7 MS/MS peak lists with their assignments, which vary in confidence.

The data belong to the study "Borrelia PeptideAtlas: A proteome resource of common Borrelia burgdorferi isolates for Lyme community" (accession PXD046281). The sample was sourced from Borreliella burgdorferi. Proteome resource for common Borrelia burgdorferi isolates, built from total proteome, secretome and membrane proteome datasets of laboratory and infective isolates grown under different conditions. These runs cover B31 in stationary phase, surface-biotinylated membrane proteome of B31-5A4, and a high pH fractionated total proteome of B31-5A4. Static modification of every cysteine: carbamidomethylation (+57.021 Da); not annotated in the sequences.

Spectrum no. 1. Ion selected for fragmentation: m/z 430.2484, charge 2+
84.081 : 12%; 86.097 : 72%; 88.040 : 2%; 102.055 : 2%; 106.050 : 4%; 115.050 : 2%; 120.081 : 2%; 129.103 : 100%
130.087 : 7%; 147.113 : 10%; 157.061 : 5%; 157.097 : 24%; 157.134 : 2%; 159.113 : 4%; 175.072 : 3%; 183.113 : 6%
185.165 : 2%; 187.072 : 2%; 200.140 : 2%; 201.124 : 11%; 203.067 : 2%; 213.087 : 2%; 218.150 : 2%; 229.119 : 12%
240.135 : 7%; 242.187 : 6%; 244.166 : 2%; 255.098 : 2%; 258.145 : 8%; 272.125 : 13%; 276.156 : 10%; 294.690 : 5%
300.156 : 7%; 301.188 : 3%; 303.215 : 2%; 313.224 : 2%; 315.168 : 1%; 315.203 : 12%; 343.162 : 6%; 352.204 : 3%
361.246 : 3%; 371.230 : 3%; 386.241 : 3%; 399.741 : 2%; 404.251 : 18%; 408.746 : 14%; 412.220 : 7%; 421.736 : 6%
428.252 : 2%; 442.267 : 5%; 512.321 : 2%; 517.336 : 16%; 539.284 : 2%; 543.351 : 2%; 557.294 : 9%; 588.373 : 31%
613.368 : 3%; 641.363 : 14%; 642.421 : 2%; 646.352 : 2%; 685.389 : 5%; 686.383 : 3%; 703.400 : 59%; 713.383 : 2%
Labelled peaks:
* 147.113 = y(1) +K
* 276.156 = y(2) +E
* 404.251 = y(3) +K
* 517.336 = y(4) +L
* 229.119 = b(2) +[Acetyl]-VS
* 343.162 = b(3) +N
* 713.383 = b(6) +LKE
* 129.103 = y(1)-18
* 130.087 = y(1)-17
* 258.145 = y(2)-18
* 386.241 = y(3)-18
* 613.368 = y(5)-18
* 201.124 = a(2)
* 315.168 = a(3)
* 685.389 = a(6)
* 421.736 = precursor-17^2
* 371.230 = internal LKE
* 84.081 = immonium K-17
* 86.097 = immonium L/I
* 102.055 = immonium E
* 686.383 = a(6) isotope
Top candidate: [Acetyl]-VSNLKEK [firm, 99%]
Error: +1.4 ppm
Precursor neutral mass: 858.482 Da

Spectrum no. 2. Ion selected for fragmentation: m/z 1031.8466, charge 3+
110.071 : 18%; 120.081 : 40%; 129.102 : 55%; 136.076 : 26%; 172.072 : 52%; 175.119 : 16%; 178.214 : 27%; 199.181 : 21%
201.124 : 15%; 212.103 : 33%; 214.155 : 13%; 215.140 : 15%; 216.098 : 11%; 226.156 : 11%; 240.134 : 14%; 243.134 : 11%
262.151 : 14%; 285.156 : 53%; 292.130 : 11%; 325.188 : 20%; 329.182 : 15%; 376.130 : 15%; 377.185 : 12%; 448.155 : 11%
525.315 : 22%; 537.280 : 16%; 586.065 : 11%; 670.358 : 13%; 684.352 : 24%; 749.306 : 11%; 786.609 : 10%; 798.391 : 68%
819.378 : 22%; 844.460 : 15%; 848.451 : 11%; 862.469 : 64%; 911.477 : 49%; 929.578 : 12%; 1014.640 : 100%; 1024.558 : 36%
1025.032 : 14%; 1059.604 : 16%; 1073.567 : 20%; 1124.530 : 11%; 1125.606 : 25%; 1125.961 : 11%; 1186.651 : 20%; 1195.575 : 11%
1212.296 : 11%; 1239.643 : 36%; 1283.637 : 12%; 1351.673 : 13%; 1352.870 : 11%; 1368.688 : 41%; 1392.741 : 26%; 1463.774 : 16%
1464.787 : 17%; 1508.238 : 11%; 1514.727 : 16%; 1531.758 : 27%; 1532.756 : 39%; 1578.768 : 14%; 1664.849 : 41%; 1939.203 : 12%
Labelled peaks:
* 175.119 = y(1) +R
* 262.151 = y(2) +S
* 537.280 = y(4) +FQ
* 684.352 = y(5) +F
* 798.391 = y(6) +N
* 911.477 = y(7) +I
* 1024.558 = y(8) +L
* 1125.606 = y(9) +T
* 1239.643 = y(10) +N
* 1368.688 = y(11) +E
* 1531.758 = y(12) +Y
* 862.469 = b(7)
* 1073.567 = b(9) +PN
* 1186.651 = b(10) +I
* 1351.673 = y(11)-17
* 1514.727 = y(12)-17
* 844.460 = b(7)-18
* 325.188 = internal IPN
* 329.182 = internal NTL
* 376.130 = internal CSQ
* 120.081 = immonium F
* 136.076 = immonium Y
* 1532.756 = y(12) isotope
Top candidate: KYQLESIPNICSQYENTLINFFQSR picked at isotope +1 [firm, 99%]
Precursor neutral mass: 3092.518 Da (M+1 peak)

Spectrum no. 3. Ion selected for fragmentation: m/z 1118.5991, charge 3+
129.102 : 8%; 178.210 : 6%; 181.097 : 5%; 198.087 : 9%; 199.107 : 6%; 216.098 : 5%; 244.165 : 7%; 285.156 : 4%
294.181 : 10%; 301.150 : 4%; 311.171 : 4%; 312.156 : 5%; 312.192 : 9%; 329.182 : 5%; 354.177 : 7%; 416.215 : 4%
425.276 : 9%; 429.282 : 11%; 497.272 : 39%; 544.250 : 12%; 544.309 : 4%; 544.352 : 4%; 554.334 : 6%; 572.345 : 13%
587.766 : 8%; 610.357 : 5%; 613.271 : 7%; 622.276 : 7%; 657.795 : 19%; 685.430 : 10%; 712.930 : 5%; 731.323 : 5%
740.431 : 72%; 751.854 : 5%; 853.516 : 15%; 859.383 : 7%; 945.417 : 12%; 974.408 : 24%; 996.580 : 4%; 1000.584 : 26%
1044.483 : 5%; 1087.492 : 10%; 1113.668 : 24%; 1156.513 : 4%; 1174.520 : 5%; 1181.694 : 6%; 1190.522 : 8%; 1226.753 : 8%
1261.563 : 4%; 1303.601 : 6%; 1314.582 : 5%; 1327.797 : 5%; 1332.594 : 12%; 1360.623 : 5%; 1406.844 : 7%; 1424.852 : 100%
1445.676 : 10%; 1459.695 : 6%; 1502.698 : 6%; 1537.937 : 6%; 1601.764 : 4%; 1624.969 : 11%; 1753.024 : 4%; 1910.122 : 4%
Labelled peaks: none made
Top candidate: unidentified
Precursor neutral mass: 3352.775 Da

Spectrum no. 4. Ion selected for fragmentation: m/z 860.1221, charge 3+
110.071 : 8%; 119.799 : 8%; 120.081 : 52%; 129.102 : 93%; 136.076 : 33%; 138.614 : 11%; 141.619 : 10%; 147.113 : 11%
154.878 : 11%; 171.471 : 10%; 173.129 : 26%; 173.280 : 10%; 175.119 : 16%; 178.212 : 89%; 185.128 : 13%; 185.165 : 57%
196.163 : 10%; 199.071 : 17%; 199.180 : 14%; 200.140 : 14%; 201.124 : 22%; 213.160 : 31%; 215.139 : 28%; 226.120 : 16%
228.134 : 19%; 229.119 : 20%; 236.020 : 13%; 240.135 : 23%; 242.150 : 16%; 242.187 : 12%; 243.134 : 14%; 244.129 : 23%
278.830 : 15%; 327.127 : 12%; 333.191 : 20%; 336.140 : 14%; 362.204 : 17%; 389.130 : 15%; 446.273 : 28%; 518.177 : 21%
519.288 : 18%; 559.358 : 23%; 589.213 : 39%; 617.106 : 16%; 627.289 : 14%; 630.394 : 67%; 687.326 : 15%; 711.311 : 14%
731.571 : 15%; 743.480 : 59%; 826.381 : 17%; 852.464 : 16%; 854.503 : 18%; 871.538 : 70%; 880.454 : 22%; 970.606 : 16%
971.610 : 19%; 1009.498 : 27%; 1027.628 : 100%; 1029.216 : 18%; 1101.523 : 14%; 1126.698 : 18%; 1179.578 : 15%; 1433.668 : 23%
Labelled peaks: none made
Top candidate: unassigned
Precursor neutral mass: 2577.344 Da

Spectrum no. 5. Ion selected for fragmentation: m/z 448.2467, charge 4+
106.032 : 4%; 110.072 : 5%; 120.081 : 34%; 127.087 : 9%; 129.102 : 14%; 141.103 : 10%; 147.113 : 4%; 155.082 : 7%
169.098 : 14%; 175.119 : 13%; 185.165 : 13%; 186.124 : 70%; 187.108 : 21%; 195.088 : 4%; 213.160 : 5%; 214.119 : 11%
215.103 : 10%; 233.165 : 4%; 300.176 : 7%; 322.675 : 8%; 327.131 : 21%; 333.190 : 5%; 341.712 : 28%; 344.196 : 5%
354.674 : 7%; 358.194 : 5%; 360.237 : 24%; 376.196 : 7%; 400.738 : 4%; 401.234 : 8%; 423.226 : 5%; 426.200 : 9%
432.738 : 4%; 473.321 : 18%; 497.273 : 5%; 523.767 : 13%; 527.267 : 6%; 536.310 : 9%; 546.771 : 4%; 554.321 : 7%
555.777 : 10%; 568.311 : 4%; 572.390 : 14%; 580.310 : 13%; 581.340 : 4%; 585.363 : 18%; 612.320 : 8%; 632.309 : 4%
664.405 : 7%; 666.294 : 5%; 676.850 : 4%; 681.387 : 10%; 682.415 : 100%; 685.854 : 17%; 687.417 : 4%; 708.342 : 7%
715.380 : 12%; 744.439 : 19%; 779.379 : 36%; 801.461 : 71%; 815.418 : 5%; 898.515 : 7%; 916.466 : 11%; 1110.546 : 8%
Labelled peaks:
* 175.119 = y(1) +R
* 360.237 = y(3) +GK
* 473.321 = y(4) +I
* 572.390 = y(5) +V
* 687.417 = y(6) +D
* 744.439 = y(7) +G
* 801.461 = y(8) +G
* 401.234 = y(8)^2
* 898.515 = y(9) +P
* 300.176 = y(9)^3
* 333.190 = b(3) +FGK
* 708.342 = b(6) +IDM[Oxidation]
* 354.674 = b(6)^2
* 779.379 = b(7) +A
* 523.767 = b(10)^2 +LPG
* 715.380 = b(7)-64
* 327.131 = internal PGGD
* 426.200 = internal PGGDV
* 120.081 = immonium F
Top candidate: FGKIDM[Oxidation]ALPGGDVIGKR [firm, 99%]
Error: +1.1 ppm
Precursor neutral mass: 1788.958 Da

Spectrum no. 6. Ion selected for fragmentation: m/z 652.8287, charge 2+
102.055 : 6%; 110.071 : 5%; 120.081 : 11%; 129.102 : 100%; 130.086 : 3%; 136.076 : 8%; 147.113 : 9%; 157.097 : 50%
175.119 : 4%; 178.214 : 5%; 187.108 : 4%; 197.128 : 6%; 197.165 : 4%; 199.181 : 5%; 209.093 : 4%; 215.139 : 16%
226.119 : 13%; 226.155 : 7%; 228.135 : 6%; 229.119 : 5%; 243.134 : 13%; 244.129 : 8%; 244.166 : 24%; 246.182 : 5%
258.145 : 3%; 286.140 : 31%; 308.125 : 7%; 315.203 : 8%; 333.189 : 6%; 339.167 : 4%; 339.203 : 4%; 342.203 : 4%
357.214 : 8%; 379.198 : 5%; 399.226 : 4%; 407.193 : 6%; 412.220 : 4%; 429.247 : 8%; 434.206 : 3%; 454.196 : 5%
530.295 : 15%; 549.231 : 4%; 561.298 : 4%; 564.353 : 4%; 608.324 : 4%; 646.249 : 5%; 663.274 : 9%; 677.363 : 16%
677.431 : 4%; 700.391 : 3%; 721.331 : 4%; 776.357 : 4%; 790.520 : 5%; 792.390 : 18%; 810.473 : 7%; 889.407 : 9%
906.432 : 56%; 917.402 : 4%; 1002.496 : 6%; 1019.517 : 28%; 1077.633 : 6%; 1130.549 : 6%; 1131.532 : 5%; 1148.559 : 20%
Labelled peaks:
* 147.113 = y(1) +K
* 244.166 = y(2) +P
* 315.203 = y(3) +A
* 429.247 = y(4) +N
* 530.295 = y(5) +T
* 677.363 = y(6) +F
* 792.390 = y(7) +D
* 906.432 = y(8) +N
* 1019.517 = y(9) +I
* 1148.559 = y(10) +E
* 129.102 = y(1)-18
* 130.086 = y(1)-17
* 226.155 = y(2)-18
* 412.220 = y(4)-17
* 889.407 = y(8)-17
* 1002.496 = y(9)-17
* 1130.549 = y(10)-18
* 1131.532 = y(10)-17
* 434.206 = internal FTNA
* 102.055 = immonium E
* 120.081 = immonium F
Top candidate: [Acetyl]-IEINDFTNAPK picked at isotope +1 [good, 90%]
Precursor neutral mass: 1303.643 Da (M+1 peak)

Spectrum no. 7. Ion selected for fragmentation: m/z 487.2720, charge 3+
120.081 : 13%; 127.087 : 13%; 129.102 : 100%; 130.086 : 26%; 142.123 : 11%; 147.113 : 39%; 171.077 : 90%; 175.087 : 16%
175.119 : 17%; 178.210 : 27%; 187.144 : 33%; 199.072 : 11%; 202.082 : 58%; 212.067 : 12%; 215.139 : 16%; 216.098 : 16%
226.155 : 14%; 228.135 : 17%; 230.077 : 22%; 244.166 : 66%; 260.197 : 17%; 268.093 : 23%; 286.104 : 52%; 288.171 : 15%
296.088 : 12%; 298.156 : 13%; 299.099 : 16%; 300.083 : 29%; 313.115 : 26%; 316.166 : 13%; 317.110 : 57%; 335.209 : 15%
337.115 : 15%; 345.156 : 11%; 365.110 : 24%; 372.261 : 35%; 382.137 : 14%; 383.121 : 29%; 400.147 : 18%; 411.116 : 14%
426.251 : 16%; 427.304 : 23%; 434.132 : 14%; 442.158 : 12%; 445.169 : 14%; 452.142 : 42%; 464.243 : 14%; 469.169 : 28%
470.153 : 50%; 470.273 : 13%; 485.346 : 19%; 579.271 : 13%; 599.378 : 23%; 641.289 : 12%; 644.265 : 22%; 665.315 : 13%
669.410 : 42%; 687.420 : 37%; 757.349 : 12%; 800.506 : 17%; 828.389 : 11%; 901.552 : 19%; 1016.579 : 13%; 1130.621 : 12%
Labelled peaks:
* 147.113 = y(1) +K
* 244.166 = y(2) +P
* 372.261 = y(3) +K
* 485.346 = y(4) +I
* 687.420 = y(5) +W[Oxidation]
* 800.506 = y(6) +I
* 901.552 = y(7) +T
* 1016.579 = y(8) +D
* 1130.621 = y(9) +N
* 215.139 = b(2) +IT
* 129.102 = y(1)-18
* 130.086 = y(1)-17
* 226.155 = y(2)-18
* 641.289 = b(6)-18
* 187.144 = a(2)
* 445.169 = internal TNND
Top candidate: ITNNDTIW[Oxidation]IKPK picked at isotope +1 [firm, 99%]
Precursor neutral mass: 1458.794 Da (M+1 peak)